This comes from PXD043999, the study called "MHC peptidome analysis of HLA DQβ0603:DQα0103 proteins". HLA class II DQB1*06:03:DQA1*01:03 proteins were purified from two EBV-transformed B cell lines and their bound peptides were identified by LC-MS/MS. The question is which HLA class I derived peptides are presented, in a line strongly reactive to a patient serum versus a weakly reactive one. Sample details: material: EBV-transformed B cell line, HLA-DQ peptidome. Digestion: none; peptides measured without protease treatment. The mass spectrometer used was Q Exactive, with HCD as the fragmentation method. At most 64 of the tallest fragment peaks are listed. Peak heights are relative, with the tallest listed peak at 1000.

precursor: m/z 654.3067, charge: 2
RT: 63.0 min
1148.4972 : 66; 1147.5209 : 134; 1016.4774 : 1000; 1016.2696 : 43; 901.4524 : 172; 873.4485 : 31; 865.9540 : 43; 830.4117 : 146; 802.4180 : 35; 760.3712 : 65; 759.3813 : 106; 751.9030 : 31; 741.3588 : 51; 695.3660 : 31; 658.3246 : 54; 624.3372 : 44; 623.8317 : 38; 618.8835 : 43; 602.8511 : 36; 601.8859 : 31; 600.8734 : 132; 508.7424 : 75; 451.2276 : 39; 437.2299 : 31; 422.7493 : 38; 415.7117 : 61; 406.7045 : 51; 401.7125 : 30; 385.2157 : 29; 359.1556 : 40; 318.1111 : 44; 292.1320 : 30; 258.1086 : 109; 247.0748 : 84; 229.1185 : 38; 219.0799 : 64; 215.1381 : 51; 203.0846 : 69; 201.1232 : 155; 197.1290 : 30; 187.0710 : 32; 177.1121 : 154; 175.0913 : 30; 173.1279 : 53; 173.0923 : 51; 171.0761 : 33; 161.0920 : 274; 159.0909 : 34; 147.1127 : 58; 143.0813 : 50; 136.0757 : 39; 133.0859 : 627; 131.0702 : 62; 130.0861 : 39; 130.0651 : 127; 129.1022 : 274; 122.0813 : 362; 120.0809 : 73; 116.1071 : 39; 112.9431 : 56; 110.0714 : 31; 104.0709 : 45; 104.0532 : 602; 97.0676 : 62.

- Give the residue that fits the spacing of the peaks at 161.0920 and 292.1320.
  Gap: 131.0400 | Match: methionine (M) | Residue mass: 131.0405

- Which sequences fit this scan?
  DLRSWTAADMAA [99%]

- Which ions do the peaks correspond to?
  b9 at 1016.4774 | immonium M at 104.0532 | y2 at 161.0920 | b8 at 901.4524 | a2 at 201.1232 | b7 at 830.4117 | b10 at 1147.5209 | int. AAD at 258.1086 | b6 at 759.3813 | int. DM at 247.0748 | b9++ at 508.7424 | int. MA at 203.0846 | int. DM-CO at 219.0799 | b7++ at 415.7117 | b5 at 658.3246 | int. TA at 173.0923 | b7-H2O++ at 406.7045 | b6-H2O at 741.3588 | y2-H2O at 143.0813 | int. ADM at 318.1111 | int. TAAD at 359.1556 | b8++ at 451.2276 | b2 at 229.1185 | a7 at 802.4180 | immonium W at 159.0909 | int. AD at 187.0710 | y3 at 292.1320 | int. MA-CO at 175.0913 | b3 at 385.2157